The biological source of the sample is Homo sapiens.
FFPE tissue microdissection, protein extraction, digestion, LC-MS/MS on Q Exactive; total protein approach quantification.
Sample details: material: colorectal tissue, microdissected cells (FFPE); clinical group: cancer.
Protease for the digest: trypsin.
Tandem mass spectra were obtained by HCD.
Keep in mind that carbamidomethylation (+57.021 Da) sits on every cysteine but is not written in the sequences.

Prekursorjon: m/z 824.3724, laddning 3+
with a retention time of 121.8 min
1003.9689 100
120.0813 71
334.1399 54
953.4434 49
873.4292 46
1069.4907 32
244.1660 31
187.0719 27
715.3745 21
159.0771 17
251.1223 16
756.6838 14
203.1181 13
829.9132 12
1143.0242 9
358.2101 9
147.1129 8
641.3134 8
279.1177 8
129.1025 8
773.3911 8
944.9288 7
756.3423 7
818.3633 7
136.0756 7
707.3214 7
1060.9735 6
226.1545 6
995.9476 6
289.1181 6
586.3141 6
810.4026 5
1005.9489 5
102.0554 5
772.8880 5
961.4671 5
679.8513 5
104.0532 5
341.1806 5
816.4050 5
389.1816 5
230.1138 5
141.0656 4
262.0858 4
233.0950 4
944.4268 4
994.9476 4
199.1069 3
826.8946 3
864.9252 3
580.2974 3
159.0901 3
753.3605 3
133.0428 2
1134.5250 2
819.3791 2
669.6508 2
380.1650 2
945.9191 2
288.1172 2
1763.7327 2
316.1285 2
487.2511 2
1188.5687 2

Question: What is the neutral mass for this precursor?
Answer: 2470.095 Da = 3 × (m/z − 1.00728).

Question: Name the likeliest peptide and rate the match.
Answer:
* GEFMTCSNDATVRTWEVENPK (prob. 99%)

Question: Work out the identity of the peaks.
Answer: 102.0554 imm. E; 104.0532 imm. M; 120.0813 imm. F; 129.1025 y1-H2O; 133.0428 imm. C(cam); 147.1129 y1; 159.0771 a2; 159.0901 imm. W; 187.0719 b2; 226.1545 y2-H2O; 233.0950 int MT; 244.1660 y2; 251.1223 int FM-CO; 262.0858 int TC; 279.1177 int FM; 288.1172 int DAT; 316.1285 b3-H2O; 334.1399 b3; 341.1806 y3-NH3; 358.2101 y3; 380.1650 int FMT; 487.2511 y4; 586.3141 y5; 679.8513 y11 2+; 772.8880 y13 2+; 773.3911 y13 2+ isotope; 818.3633 parent-H2O 3+; 829.9132 y14 2+; 864.9252 y15-NH3 2+; 873.4292 y15 2+; 944.4268 y16-H2O 2+; 944.9288 y16-NH3 2+; 953.4434 y16 2+; 1003.9689 y17 2+; 1060.9735 y18-NH3 2+; 1069.4907 y18 2+; 1143.0242 y19 2+

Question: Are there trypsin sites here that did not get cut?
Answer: The enzyme failed to cut after R13, giving a count of 1.

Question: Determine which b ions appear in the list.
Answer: b2 and b3.

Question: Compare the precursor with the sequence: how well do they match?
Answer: m/z (calc) = 824.3704; error = +2.5 ppm.

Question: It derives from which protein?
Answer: WD repeat-containing protein 70 (WDR70, Q9NW82), residues 297 to 317.